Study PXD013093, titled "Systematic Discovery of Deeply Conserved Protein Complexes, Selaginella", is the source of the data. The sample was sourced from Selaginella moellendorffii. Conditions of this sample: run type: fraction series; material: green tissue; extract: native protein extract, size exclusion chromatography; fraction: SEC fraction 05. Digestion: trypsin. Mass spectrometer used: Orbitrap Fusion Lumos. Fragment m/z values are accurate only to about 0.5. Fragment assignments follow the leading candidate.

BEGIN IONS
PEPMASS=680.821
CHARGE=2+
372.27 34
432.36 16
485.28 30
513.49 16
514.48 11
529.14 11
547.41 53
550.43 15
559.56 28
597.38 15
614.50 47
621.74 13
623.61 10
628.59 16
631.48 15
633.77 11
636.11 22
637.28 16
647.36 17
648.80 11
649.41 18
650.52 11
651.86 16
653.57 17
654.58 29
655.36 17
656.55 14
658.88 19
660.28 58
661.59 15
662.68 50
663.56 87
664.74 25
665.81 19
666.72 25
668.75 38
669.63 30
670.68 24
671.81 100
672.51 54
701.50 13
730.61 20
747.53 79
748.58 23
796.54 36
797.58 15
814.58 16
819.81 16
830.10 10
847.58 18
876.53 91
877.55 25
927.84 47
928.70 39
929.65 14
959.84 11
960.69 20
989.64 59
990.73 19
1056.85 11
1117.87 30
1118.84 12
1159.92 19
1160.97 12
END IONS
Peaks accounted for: y3 = 432.36 | y4 = 547.41 | y5 = 660.28 | y6 = 747.53 | y7 = 876.53 | y8 = 989.64 | y9 = 1117.87 | y9^2 = 559.56 | b3 = 372.27 | b4 = 485.28 | b5 = 614.50 | b6 = 701.50 | b7 = 814.58 | b5-17 = 597.38 | b7-18 = 796.54 | parent-18^2 = 671.81 | y6 iso1 = 748.58 | b7-18 iso1 = 797.58 | y7 iso1 = 877.55 | y8 iso1 = 990.73 | y9 iso1 = 1118.84
Peptide call: NEQLESIDEQR (near certain, 99%)
Modifications: none
Monoisotopic mass: 1359.6266 Da
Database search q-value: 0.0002
Protein's organism: Selaginella moellendorffii
Observed mass: 1359.627 Da
Stretches of unproven order: N1-E2, E9-R11